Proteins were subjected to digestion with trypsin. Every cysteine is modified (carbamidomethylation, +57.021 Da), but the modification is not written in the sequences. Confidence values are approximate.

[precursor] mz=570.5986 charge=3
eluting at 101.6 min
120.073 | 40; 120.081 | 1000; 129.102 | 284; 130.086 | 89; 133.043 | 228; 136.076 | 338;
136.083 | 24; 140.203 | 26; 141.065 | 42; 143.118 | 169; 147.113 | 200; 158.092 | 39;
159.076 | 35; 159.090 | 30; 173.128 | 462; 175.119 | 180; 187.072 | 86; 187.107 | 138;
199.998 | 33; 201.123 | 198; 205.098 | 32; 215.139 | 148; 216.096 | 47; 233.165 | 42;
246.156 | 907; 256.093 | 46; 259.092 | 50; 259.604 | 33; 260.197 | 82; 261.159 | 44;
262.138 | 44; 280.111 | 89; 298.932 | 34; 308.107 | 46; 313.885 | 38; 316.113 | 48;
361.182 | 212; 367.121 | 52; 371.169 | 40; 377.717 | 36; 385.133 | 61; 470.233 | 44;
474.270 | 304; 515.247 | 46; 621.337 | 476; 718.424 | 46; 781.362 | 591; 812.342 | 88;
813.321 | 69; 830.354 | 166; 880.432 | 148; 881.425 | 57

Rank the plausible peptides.
QDGTLGEEVCFIDAR
Match probability: 0.99
Also possible: none close

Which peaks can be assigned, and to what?
  175.119 y1
  246.156 y2
  361.182 y3
  474.270 y4
  621.337 y5
  781.362 y6
  880.432 y7
  515.247 b5
  830.354 b8
  158.092 y1-NH3
  385.133 b4-NH3
  812.342 b8-H2O
  813.321 b8-NH3
  216.096 a2
  141.065 int. GT-H2O
  159.076 int. GT
  187.072 int. GE
  215.139 int. TL
  233.165 int. FI-CO
  259.092 int. EE
  261.159 int. FI
  280.111 int. CF-CO
  308.107 int. CF
  316.113 int. GEE
  120.081 immonium F
  133.043 immonium C(cam)

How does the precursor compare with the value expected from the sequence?
The calculated m/z is 570.5982, so the error is +0.8 ppm.